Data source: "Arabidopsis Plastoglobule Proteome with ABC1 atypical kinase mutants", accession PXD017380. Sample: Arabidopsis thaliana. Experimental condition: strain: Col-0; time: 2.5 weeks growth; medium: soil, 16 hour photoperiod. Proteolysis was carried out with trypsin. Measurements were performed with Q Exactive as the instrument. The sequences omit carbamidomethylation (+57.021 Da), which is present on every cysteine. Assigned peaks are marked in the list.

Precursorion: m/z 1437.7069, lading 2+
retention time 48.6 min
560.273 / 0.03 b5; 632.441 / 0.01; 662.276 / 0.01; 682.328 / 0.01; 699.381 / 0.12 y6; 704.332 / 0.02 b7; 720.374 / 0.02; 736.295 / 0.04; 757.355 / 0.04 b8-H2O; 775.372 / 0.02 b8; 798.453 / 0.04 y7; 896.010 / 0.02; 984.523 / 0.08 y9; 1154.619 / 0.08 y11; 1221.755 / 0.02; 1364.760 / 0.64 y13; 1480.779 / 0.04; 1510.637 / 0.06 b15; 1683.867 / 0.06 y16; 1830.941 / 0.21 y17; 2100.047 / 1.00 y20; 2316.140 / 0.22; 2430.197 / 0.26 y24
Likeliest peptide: PAYLDGSAPGDFGFDPLGLGEVPANLER [0.90]
Molecular formula: C130H192N32O42
Monoisotopic mass: 2873.3872 Da
Precursor error: +4.2 ppm
Protein match: Chlorophyll a-b binding protein 6, chloroplastic (LHCA1, Q01667)
Position in protein: 55-82
Order not shown by the fragments: P1-L4, G6-S7, P9-D11, G13-D15, P16-L17, G18-L19, G20-E21, P23-R28